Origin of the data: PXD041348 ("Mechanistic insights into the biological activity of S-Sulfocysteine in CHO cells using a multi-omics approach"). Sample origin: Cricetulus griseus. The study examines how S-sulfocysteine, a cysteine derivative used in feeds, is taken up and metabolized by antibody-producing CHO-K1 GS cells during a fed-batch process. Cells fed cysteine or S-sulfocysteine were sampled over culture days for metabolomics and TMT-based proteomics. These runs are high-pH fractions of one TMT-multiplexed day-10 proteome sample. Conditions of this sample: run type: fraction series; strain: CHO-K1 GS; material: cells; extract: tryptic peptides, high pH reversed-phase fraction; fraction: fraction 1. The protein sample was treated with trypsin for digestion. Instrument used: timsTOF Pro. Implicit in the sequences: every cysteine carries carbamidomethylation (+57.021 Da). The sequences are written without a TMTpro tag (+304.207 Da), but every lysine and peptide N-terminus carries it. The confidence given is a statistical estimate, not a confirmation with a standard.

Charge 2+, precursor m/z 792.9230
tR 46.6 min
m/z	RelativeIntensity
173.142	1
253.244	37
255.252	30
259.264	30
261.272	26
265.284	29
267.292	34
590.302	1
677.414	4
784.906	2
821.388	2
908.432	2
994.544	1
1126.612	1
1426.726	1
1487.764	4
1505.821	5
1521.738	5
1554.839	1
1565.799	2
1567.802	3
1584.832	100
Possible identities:
1. NGDTESPKE - 75%
Precursor neutral mass: 1583.831 Da
Marked peaks:
677.414  y3+
994.544  y6+
821.388  b5+
908.432  b6+
1584.832  p+